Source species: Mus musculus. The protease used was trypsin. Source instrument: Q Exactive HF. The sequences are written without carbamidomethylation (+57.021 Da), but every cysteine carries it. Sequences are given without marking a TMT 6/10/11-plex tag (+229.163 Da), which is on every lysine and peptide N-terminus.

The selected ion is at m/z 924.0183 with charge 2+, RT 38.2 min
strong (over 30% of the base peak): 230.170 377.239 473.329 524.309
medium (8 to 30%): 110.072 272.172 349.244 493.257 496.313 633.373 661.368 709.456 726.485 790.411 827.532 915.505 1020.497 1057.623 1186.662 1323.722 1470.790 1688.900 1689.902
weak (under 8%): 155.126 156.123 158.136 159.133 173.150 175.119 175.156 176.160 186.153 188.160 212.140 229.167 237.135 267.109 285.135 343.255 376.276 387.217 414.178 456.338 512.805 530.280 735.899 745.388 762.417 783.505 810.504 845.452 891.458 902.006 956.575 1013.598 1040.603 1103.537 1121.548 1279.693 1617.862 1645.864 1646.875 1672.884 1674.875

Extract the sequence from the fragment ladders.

Precursor (2+) at m/z 924.0183: neutral mass 1846.022 Da.

From a start of water plus a proton (19.018), the y ions read from the C-terminal end:
y1 376.276: +357.258 = K(+229.16)
y2 473.329: +97.053 = P
y4 726.485: +253.156 = a mass that would fit P + R
y5 827.532: +101.047 = T
y6 956.575: +129.043 = E
y7 1057.623: +101.048 = T
y8 1186.662: +129.039 = E
y9 1323.722: +137.060 = H
y10 1470.790: +147.068 = F
From the last y ion up to MH+: 376.24 = F with the terminal +229.16

The b series is read from the N-terminus and starts from a proton (1.007):
b1 377.239: +376.232 = F with the terminal +229.16
b2 524.309: +147.070 = F
b3 661.368: +137.059 = H
b4 790.411: +129.043 = E
b5 891.458: +101.047 = T
b6 1020.497: +129.039 = E
b7 1121.548: +101.051 = T

Partial sequence: FFHETET[gap 253.156]PK.

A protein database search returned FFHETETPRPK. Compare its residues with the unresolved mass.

- PR: calculated 253.154, observed 253.156
Peptide mass: 1846.014 Da (calculated).

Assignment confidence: 99%
Peaks accounted for:
y1	376.276
y2	473.329
y4	726.485
y5	827.532
y6	956.575
y7	1057.623
y8	1186.662
y9	1323.722
y10	1470.790
y10(2+)	735.899
b1	377.239
b2	524.309
b3	661.368
b4	790.411
b5	891.458
b6	1020.497
b7	1121.548
y4-NH3	709.456
y5-NH3	810.504
y7-NH3	1040.603
b7-H2O	1103.537
a1	349.244
a2	496.313
a3	633.373
a4	762.417
parent-NH3(2+)	915.505
internal HE	267.109
internal FH	285.135
internal FHE	414.178
Imm-H	110.072
intact tag	230.170